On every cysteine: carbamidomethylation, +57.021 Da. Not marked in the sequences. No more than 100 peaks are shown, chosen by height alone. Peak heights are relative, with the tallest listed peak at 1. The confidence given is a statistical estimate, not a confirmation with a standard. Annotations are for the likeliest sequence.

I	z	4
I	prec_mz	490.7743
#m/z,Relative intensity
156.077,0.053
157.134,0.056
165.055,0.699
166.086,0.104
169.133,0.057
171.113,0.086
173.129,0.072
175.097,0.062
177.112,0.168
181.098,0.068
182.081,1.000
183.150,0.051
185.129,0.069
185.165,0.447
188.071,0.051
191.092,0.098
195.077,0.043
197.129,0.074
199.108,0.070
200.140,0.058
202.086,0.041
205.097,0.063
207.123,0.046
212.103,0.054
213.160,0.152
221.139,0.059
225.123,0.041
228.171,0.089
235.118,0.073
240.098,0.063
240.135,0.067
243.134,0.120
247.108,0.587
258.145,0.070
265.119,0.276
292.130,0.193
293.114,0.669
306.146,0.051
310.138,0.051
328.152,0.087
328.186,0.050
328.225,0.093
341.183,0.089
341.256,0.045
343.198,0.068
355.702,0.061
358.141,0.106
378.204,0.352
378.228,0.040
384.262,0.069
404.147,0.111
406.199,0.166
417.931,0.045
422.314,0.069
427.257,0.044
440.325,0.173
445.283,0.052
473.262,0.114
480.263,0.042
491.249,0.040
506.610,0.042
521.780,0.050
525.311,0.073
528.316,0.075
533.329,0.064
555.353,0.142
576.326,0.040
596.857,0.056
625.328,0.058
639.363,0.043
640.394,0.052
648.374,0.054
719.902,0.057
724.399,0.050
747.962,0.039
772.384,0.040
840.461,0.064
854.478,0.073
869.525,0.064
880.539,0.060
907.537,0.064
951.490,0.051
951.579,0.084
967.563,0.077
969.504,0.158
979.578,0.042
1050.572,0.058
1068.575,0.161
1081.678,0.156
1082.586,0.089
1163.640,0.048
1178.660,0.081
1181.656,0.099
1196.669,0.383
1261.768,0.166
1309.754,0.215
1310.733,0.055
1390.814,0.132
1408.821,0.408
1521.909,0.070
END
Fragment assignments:
- y1, 182.081
- y2, 310.138
- b2, 213.160
- b3, 341.256
- b4, 440.325
- b5, 555.353
- b10, 1081.678
- b12++, 640.394
- b13, 1408.821
- b14, 1521.909
- y2-H2O, 292.130
- y2-NH3, 293.114
- b4-H2O, 422.314
- b12-H2O, 1261.768
- b13-H2O, 1390.814
- a2, 185.165
- PTE internal, 328.152
- KVD internal, 343.198
Proposed sequence: LVKVDGKKVNPTELEQY (confidence 0.99)
Chemical formula: C88H146N22O28; Calculated mass: 1959.0677 Da; Explained intensity: 34%; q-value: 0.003; Observed mass: 1959.068 Da

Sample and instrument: Sampled organism(s): Caenorhabditis elegans. Cleaved with chymotrypsin.